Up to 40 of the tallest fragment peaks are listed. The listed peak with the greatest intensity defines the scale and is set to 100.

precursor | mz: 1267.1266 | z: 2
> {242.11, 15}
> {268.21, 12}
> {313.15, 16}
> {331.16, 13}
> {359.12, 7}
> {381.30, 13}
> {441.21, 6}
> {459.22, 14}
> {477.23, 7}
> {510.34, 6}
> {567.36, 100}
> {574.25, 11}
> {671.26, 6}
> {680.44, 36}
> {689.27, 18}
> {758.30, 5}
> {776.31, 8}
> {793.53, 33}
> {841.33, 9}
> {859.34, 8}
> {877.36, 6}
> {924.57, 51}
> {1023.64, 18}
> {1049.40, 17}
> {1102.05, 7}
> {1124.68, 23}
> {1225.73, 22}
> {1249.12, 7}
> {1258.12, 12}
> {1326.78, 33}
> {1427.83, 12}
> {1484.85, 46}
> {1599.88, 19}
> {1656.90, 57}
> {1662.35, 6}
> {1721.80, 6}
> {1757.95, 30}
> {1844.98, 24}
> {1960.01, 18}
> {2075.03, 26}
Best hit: ASTAQDDSTGDGTTTTVMLIGELLK[+8.0142] (prob. 99%)
PTMs: a heavy SILAC label on K25
Chemical formula: C98[13C]6H177N25[15N]2O43S
Precursor error: +1.2 ppm
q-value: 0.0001
Protein: Chaperonin containing TCP1 subunit 6 (CCT6, Q9VXQ5)
Organism: Drosophila melanogaster
Order taken from the database: A1-A4, L24-K25
Interpreted peaks:
> {242.11, 15} b(3)-H2O+
> {268.21, 12} y(2)+
> {313.15, 16} b(4)-H2O+
> {331.16, 13} b(4)+
> {359.12, 7} internal-QDD
> {381.30, 13} y(3)+
> {441.21, 6} b(5)-H2O+
> {459.22, 14} b(5)+
> {477.23, 7} ?
> {510.34, 6} y(4)+
> {567.36, 100} y(5)+
> {574.25, 11} b(6)+
> {671.26, 6} b(7)-H2O+
> {680.44, 36} y(6)+
> {689.27, 18} b(7)+
> {758.30, 5} b(8)-H2O+
> {776.31, 8} b(8)+
> {793.53, 33} y(7)+
> {841.33, 9} ?
> {859.34, 8} b(9)-H2O+
> {877.36, 6} b(9)+
> {924.57, 51} y(8)+
> {1023.64, 18} y(9)+
> {1049.40, 17} b(11)+
> {1102.05, 7} y(21)++
> {1124.68, 23} y(10)+
> {1225.73, 22} y(11)+
> {1249.12, 7} ?
> {1258.12, 12} precursor-H2O++
> {1326.78, 33} y(12)+
> {1427.83, 12} y(13)+
> {1484.85, 46} y(14)+
> {1599.88, 19} y(15)+
> {1656.90, 57} y(16)+
> {1662.35, 6} ?
> {1721.80, 6} ?
> {1757.95, 30} y(17)+
> {1844.98, 24} y(18)+
> {1960.01, 18} y(19)+
> {2075.03, 26} y(20)+

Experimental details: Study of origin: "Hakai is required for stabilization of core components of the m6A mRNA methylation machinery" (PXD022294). The sample was taken from Drosophila melanogaster. Recorded for this sample: strain: S2R+; material: cells; silac mix: Hakai knockdown (heavy) vs lacZ control knockdown (light), forward. Proteolysis: trypsin. How were the spectra acquired? On Q Exactive Plus, using HCD.